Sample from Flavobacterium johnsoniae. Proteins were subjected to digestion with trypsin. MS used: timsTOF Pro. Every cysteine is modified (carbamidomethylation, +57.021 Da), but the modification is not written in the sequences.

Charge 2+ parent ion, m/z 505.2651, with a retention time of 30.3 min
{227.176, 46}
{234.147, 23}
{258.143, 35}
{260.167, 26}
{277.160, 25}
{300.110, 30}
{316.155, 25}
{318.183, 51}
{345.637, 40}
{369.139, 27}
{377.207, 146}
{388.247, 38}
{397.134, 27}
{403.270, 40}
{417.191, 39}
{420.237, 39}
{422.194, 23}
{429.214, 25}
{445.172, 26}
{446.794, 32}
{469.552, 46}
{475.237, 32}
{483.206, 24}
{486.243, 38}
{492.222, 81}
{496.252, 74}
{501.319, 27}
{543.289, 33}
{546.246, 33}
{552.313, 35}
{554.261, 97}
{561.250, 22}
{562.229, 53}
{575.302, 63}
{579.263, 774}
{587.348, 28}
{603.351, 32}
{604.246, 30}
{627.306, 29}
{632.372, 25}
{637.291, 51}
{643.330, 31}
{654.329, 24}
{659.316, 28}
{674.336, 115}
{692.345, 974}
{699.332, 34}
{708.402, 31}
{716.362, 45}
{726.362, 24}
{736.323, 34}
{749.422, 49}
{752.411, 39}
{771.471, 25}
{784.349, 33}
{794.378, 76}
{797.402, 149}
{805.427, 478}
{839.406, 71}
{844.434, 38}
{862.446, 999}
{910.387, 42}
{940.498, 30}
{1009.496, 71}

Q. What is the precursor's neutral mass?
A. 1008.516 Da; that is (m/z − 1.00728) times 2.

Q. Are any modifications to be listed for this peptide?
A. No modification to report.

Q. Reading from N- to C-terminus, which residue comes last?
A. Residue: lysine (K).

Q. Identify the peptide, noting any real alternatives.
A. FGLISDTEK (confidence 0.99)

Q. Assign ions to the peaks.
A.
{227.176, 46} internal-LI
{234.147, 23} n/a
{258.143, 35} y2-H2O
{260.167, 26} n/a
{277.160, 25} n/a
{300.110, 30} n/a
{316.155, 25} n/a
{318.183, 51} b3
{345.637, 40} n/a
{369.139, 27} n/a
{377.207, 146} y3
{388.247, 38} n/a
{397.134, 27} n/a
{403.270, 40} n/a
{417.191, 39} n/a
{420.237, 39} n/a
{422.194, 23} n/a
{429.214, 25} n/a
{445.172, 26} n/a
{446.794, 32} n/a
{469.552, 46} n/a
{475.237, 32} n/a
{483.206, 24} n/a
{486.243, 38} n/a
{492.222, 81} y4
{496.252, 74} precursor-H2O++
{501.319, 27} n/a
{543.289, 33} n/a
{546.246, 33} n/a
{552.313, 35} n/a
{554.261, 97} n/a
{561.250, 22} y5-H2O
{562.229, 53} y5-NH3
{575.302, 63} n/a
{579.263, 774} y5
{587.348, 28} n/a
{603.351, 32} n/a
{604.246, 30} n/a
{627.306, 29} n/a
{632.372, 25} n/a
{637.291, 51} n/a
{643.330, 31} n/a
{654.329, 24} n/a
{659.316, 28} n/a
{674.336, 115} y6-H2O
{692.345, 974} y6
{699.332, 34} n/a
{708.402, 31} n/a
{716.362, 45} b7-H2O
{726.362, 24} n/a
{736.323, 34} n/a
{749.422, 49} n/a
{752.411, 39} n/a
{771.471, 25} n/a
{784.349, 33} n/a
{794.378, 76} n/a
{797.402, 149} n/a
{805.427, 478} y7
{839.406, 71} n/a
{844.434, 38} y8-H2O
{862.446, 999} y8
{910.387, 42} n/a
{940.498, 30} n/a
{1009.496, 71} n/a

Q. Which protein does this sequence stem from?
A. Uncharacterized protein (Fjoh_0923, A5FLG4), residues 111 to 119.